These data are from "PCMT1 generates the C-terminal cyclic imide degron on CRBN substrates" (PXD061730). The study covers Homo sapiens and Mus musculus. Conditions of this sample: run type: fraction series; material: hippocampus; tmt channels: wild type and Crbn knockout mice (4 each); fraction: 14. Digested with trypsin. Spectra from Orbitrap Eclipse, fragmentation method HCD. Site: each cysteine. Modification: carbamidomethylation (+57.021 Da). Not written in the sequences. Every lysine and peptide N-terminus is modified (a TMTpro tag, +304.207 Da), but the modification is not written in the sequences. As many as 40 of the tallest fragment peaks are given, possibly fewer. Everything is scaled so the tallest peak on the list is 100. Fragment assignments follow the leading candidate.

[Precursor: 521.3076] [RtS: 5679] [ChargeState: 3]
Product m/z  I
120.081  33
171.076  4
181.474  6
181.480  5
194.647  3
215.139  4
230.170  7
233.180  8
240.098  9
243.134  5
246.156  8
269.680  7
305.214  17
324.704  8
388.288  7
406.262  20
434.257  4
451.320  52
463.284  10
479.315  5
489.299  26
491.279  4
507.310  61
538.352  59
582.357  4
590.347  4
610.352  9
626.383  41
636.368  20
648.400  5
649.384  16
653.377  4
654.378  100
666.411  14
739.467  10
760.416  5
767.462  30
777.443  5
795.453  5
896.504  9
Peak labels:
451.32: y1+ +K
538.35: y2+ +S
269.68: y2++
666.41: y3+ +Q
795.45: y4+ +E
406.26: b1+ +T
507.31: b2+ +T
654.38: b3+ +F
767.46: b4+ +L
896.50: b5+ +E
648.40: y3-H2O+
649.38: y3-NH3+
324.70: y3-H2O++
777.44: y4-H2O+
489.30: b2-H2O+
636.37: b3-H2O+
479.32: a2+
626.38: a3+
739.47: a4+
215.14: int. LE-CO
243.13: int. LE
120.08: F immonium
305.21: intact tag
Match: TTFLEQSK 99%
PTMs: only the fixed ones; Error: +0.1 ppm; Share of listed intensity explained: 84%; Bond coverage: 7 of 7; Order not fixed by the main ion series: none